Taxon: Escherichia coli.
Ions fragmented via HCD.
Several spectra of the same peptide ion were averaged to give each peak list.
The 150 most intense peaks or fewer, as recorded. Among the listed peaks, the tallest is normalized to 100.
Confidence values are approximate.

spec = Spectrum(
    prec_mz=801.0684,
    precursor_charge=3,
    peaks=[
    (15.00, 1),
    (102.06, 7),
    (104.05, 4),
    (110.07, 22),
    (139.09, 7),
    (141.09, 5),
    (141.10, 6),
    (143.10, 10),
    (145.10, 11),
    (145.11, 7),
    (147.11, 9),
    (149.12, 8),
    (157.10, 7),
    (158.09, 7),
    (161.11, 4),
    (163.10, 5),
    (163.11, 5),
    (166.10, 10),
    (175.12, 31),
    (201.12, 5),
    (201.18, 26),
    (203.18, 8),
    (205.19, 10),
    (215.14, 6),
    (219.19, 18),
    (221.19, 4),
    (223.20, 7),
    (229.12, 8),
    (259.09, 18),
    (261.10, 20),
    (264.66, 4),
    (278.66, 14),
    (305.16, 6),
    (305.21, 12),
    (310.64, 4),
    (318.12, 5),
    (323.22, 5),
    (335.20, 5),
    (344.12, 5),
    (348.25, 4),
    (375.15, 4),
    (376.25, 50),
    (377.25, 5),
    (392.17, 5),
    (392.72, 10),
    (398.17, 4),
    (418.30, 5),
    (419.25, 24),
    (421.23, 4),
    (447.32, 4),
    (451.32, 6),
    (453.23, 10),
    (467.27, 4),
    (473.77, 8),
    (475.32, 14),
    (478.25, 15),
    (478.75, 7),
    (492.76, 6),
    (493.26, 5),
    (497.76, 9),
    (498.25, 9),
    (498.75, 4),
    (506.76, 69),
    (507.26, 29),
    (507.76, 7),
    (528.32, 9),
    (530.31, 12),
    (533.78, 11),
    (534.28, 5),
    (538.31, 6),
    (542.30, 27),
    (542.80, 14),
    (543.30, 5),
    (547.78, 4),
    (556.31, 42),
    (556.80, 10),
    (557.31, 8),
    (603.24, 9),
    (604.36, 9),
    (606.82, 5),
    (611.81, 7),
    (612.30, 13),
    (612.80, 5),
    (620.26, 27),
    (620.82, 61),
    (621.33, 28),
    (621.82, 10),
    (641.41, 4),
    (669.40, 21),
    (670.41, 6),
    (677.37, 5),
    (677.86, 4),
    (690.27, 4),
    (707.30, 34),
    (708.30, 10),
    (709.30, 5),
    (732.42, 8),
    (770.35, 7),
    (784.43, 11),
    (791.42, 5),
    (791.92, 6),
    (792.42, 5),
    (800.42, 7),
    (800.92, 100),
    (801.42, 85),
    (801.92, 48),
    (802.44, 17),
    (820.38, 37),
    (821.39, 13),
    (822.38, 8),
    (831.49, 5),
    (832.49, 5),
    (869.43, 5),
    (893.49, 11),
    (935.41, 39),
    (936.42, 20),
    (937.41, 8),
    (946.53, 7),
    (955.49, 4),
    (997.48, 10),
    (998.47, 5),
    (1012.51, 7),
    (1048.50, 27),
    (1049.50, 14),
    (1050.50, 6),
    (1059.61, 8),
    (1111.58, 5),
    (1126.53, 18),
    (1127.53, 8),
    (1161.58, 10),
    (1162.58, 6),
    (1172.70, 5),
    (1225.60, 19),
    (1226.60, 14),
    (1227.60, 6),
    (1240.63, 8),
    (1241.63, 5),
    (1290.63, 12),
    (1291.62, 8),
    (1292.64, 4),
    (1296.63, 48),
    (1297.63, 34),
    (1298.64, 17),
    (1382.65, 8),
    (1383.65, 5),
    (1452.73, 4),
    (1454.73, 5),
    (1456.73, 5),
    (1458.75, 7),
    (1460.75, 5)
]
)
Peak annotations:
| m/z | ion |
|---|---|
| 175.12 | y(1) |
| 392.17 | y(3) |
| 620.26 | y(5) |
| 310.64 | y(5)^2 |
| 707.30 | y(6) |
| 820.38 | y(7) |
| 935.41 | y(8) |
| 1048.50 | y(9) |
| 1161.58 | y(10) |
| 1290.63 | y(11) |
| 419.25 | b(1) |
| 278.66 | b(2)^2 |
| 669.40 | b(3) |
| 335.20 | b(3)^2 |
| 784.43 | b(4) |
| 392.72 | b(4)^2 |
| 421.23 | b(5)^2 |
| 955.49 | b(6) |
| 478.25 | b(6)^2 |
| 1012.51 | b(7) |
| 506.76 | b(7)^2 |
| 1111.58 | b(8) |
| 1240.63 | b(9) |
| 620.82 | b(9)^2 |
| 791.42 | b(12)^2 |
| 158.09 | y(1)-NH3 |
| 318.12 | y(2)-NH3 |
| 375.15 | y(3)-NH3 |
| 603.24 | y(5)-NH3 |
| 690.27 | y(6)-NH3 |
| 538.31 | b(2)-H2O |
| 497.76 | b(7)-H2O^2 |
| 498.25 | b(7)-NH3^2 |
| 547.78 | b(8)-NH3^2 |
| 611.81 | b(9)-H2O^2 |
| 612.30 | b(9)-NH3^2 |
| 528.32 | a(2) |
| 641.41 | a(3) |
| 157.10 | internal GV |
| 201.12 | internal IS |
| 229.12 | internal LN(deam) |
| 344.12 | internal N(deam)GNG |
| 102.06 | Imm-E |
| 104.05 | Imm-M |
| 110.07 | Imm-H |
| 305.21 | cleaved tag |
| 478.75 | b(6)^2 13C |
| 498.75 | b(7)-NH3^2 13C |
| 507.26 | b(7)^2 13C |
| 507.76 | b(7)^2 13C2 |
| 612.80 | b(9)-NH3^2 13C |
| 621.33 | b(9)^2 13C |
| 621.82 | b(9)^2 13C2 |
| 670.41 | b(3) 13C |
| 708.30 | y(6) 13C |
| 709.30 | y(6) 13C2 |
| 791.92 | b(12)^2 13C |
| 792.42 | b(12)^2 13C2 |
| 821.39 | y(7) 13C |
| 822.38 | y(7) 13C2 |
| 936.42 | y(8) 13C |
| 937.41 | y(8) 13C2 |
| 1049.50 | y(9) 13C |
| 1050.50 | y(9) 13C2 |
| 1162.58 | y(10) 13C |
| 1241.63 | b(9) 13C |
| 1291.62 | y(11) 13C |
| 1292.64 | y(11) 13C2 |
Top candidate: (itraq8)-NHLN(deam)GNGVEIIDISPMGC(cam)R (99%)
Modified residues: an iTRAQ 8-plex tag on the N-terminus, deamidation on N4 and carbamidomethylation on C18
Formula: C93[13C]7H165N30[15N]O33S2
Explained intensity: 45%
Backbone bonds with an ion: 16 of 18
Organism: Escherichia coli
Stretches of unproven order: P15-M16, G17-C18